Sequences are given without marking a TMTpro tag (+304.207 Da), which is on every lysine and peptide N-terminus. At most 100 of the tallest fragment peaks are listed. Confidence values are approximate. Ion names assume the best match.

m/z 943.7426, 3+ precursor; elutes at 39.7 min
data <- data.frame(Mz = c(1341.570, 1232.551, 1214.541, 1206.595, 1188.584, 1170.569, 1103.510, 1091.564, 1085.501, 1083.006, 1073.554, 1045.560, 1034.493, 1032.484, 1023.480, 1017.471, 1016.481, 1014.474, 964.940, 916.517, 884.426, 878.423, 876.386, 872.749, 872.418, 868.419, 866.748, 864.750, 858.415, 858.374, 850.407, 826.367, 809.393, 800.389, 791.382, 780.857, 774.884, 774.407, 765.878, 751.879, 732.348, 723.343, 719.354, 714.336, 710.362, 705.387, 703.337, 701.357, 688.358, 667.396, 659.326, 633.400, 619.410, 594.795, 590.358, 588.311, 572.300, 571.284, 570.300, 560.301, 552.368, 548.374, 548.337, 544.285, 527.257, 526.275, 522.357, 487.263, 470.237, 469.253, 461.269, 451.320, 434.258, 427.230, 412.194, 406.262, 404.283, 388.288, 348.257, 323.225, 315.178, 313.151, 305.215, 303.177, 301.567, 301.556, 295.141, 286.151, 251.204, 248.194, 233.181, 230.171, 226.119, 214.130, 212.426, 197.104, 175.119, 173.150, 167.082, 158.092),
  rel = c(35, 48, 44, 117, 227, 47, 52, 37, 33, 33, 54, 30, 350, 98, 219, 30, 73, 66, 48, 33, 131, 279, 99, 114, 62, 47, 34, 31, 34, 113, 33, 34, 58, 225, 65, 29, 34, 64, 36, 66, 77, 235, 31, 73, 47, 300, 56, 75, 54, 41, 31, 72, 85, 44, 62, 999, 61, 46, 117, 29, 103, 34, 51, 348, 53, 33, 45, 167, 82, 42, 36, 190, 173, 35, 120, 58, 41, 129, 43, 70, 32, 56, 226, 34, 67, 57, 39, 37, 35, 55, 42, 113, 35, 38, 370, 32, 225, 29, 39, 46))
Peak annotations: 158.092 is y1-NH3+, 175.119 is y1+, 214.130 is internal-GR, 286.151 is y2-NH3+, 295.141 is internal-PSQ-H2O, 303.177 is y2+, 305.215 is tag ion, 313.151 is internal-PSQ, 406.262 is a1+, 434.258 is b1+, 469.253 is y4-H2O+, 470.237 is y4-NH3+, 487.263 is y4+, 570.300 is y5-H2O+, 571.284 is y5-NH3+, 588.311 is y5+, 590.358 is b2+, 594.795 is b8-H3PO4++, 688.358 is b3-NH3+, 701.357 is b10-H3PO4++, 703.337 is y6+, 705.387 is b3+, 723.343 is y13-H3PO4++, 765.878 is b11-H3PO4++, 774.407 is b4-H3PO4+, 780.857 is y14-H3PO4++, 850.407 is y7+, 1016.481 is y9-H2O+, 1017.471 is y9-NH3+, 1034.493 is y9+, 1073.554 is b7-H3PO4+, 1103.510 is y10-H3PO4+, 1188.584 is b8-H3PO4+, 1232.551 is y11-H3PO4+
Likeliest peptide: ERDS[Phospho]GLEDGRES[Phospho]PSFDTPSQR (confidence 80%); alternatively ERDS[Phospho]GLEDGRESPS[Phospho]FDTPSQR (confidence 15%)
Species: Mus musculus
Observed mass: 2828.206 Da

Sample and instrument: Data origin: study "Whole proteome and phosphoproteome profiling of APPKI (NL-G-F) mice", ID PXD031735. Material from Mus musculus was analysed. Brain proteome and phosphoproteome of APP knock-in (NL-G-F) mice were profiled with TMT labelling and compared with wild type controls to understand molecular changes in amyloid pathology. Conditions of this sample: material: brain. Enzyme: trypsin. Run on Q Exactive HF, fragmented with HCD.